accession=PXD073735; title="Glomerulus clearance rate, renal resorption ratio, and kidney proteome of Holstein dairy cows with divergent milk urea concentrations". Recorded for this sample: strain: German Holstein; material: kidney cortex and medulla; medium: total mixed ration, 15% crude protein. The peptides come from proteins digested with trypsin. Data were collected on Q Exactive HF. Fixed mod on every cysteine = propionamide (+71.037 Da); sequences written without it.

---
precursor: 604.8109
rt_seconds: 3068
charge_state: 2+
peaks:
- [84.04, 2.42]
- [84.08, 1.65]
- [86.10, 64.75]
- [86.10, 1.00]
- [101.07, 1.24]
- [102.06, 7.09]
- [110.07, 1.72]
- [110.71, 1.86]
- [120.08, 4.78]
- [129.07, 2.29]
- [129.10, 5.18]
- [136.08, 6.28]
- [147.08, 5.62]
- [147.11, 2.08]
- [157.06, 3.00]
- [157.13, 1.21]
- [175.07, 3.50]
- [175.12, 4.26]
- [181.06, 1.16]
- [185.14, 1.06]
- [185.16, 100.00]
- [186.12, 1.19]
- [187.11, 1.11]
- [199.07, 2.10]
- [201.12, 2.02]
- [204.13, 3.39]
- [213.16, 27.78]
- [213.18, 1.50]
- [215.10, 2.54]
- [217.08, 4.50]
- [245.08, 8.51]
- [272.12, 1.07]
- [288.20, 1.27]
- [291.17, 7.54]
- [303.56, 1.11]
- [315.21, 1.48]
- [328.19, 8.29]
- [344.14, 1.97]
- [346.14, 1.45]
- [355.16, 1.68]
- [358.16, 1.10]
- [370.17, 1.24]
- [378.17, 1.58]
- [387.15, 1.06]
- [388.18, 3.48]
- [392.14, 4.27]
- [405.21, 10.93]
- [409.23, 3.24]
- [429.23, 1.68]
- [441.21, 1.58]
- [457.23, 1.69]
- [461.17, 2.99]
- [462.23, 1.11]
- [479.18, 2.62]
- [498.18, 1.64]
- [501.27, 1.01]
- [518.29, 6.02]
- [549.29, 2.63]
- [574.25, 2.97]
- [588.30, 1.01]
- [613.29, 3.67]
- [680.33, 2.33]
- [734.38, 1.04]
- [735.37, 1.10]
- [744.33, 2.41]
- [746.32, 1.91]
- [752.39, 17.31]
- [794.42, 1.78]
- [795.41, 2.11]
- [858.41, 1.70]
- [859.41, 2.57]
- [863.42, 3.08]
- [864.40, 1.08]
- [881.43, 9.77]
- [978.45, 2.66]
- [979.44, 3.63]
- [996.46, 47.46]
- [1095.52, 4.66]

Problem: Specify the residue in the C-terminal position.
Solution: Lysine [K].

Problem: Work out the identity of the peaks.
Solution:
a2	185.16
immonium L/I	86.10
y9	996.46
b2	213.16
y7	752.39
y4	405.21
y8	881.43
internal-DE	245.08
b3	328.19
y3	291.17
immonium E	102.06
y5	518.29
y1-H2O	129.10
immonium F	120.08
y10	1095.52
internal-DE-CO	217.08
internal-DEF	392.14
y9-NH3	979.44
y4-NH3	388.18
y2	204.13
y8-H2O	863.42
y9-H2O	978.45
internal-DEFS	479.18
internal-VD	215.10
immonium E-H2O	84.04
y1	147.11
internal-SL	201.12
internal-VDE	344.14
b4	457.23
a4	429.23
immonium K-NH3	84.08
y2-H2O	186.12
internal-FSLN	462.23
y2-NH3	187.11
y7-NH3	735.37
y8-NH3	864.40
y7-H2O	734.38
y5-NH3	501.27

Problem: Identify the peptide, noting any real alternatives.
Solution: LVDEFSLNSGK [confident]

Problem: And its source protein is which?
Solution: hexokinase (HK1, A0A3Q1M0F0), residues 806 to 816.

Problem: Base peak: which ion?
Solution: What appears at m/z 185.16 is a2, namely the first 2 residues (LV), charge 1+, minus CO.

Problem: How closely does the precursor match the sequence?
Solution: Error in ppm: -1.0 (calculated m/z 604.8115).

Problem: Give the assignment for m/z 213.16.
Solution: Peak m/z 213.16 -> b2: the first 2 residues (LV), charge 1+.